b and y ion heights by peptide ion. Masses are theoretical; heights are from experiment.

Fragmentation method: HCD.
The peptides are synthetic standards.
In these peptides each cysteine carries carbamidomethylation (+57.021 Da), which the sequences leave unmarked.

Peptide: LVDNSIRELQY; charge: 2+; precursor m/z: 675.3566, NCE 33
182.081  15 y1
213.160  20 b2
310.140  4 y2
328.187  7 b3
399.727  3 b7(2+)
708.367  11 y5
798.447  4 b7
821.452  11 y6
908.484  17 y7
927.489  18 b8
1022.527  28 y8
1040.573  21 b9
1137.553  100 y9
1168.632  8 b10
1236.622  10 y10

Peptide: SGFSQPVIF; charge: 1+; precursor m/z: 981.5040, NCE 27
279.170  26 y2
292.129  17 b3
379.161  10 b4
475.292  100 y4
507.220  27 b5
603.350  4 y5
604.273  7 b6
703.341  28 b7
816.425  25 b8

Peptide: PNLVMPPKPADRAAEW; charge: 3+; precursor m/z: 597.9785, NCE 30
205.097  9 y1
212.103  31 b2
325.187  24 b3
424.255  16 b4
458.220  22 y8(2+)
522.267  1 y9(2+)
555.296  19 b5
570.793  6 y10(2+)
619.320  100 y11(2+)
632.315  4 y5
652.349  8 b6
684.840  30 y12(2+)
734.374  12 y13(2+)
747.342  3 y6
749.401  2 b7
790.916  24 y14(2+)
794.419  4 b15(2+)
818.379  5 y7
847.938  24 y15(2+)
915.432  59 y8
1043.527  4 y9
1140.580  11 y10
1237.632  10 y11

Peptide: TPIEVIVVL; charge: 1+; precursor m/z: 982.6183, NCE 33
199.108  10 b2
312.192  17 b3
441.234  75 b4
540.303  100 b5
653.387  44 b6
752.455  13 b7

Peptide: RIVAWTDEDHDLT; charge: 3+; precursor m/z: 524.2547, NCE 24
120.066  52 y1
233.150  2 y2
270.192  2 b2
313.692  22 b5(2+)
364.216  7 b6(2+)
365.156  1 y6(2+)
369.261  13 b3
421.730  1 b7(2+)
422.670  4 y7(2+)
440.298  72 b4
473.193  14 y8(2+)
485.235  4 y4
566.233  3 y9(2+)
600.262  9 y5
612.294  4 b10(2+)
626.377  63 b5
669.807  100 b11(2+)
726.349  78 b12(2+)
729.305  16 y6
842.452  8 b7
844.332  44 y7
945.380  21 y8

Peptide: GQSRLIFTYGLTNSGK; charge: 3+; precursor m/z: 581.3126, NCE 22
147.113  2 y1
186.087  2 b2
310.174  2 y6(2+)
328.198  8 b6(2+)
338.685  1 y7(2+)
401.732  9 b7(2+)
405.209  5 y4
420.217  27 y8(2+)
452.256  23 b8(2+)
470.740  14 y9(2+)
506.257  29 y5
533.788  12 b9(2+)
544.275  10 y10(2+)
562.298  19 b10(2+)
618.840  5 b11(2+)
619.341  17 y6
655.389  19 b6
669.364  2 b12(2+)
676.362  100 y7
735.409  1 y13(2+)
778.925  16 y14(2+)
802.457  23 b7
839.426  45 y8
903.505  29 b8
940.473  20 y9
1066.568  2 b9
1087.542  8 y10
1123.589  4 b10